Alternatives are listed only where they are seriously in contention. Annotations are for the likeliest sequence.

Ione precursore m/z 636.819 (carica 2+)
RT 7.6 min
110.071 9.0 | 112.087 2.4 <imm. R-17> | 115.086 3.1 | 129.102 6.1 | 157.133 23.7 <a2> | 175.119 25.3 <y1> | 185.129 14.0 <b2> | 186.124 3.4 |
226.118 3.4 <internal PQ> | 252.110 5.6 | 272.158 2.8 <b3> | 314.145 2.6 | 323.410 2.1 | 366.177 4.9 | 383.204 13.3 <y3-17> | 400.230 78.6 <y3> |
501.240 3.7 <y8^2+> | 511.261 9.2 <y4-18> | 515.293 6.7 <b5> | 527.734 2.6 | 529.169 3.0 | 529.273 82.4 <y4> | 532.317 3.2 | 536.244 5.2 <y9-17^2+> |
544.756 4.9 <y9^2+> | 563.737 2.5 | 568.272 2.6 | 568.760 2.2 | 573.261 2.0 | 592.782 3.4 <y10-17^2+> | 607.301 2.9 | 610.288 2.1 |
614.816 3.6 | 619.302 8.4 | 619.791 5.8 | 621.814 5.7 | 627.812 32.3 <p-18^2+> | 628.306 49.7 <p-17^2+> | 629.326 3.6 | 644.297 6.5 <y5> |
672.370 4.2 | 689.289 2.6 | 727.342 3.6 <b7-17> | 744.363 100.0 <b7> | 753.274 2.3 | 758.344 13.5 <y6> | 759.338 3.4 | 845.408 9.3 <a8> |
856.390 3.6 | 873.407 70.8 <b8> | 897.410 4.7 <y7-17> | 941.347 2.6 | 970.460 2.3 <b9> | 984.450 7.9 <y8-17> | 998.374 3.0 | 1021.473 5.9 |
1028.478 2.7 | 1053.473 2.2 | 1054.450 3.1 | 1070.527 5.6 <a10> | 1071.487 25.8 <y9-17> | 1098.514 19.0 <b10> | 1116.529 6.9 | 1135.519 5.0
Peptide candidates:
#1 ALSSRNDEPQR, very high
Theoretical neutral mass: 1271.6218 Da
Neutral mass: 1271.623 Da
Order taken from the database: A1-L2, S4-R5
Apparently also in the isolation window: HNCHNFGMGKK, 2+, precursor 636.79. Ions: b2 252.110, b8 941.347, b9 998.374, y9 1021.473, y10 1135.519

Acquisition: The biological material was derived from Akkermansia muciniphila ATCC BAA-835. Recorded for this sample: strain: MucT (ATCC BAA-835); material: cells; medium: basal medium; treatment: vehicle control; time: 21 h. The protease here was trypsin. The mass spectrometer used was Orbitrap Exploris 480, with HCD as the fragmentation method.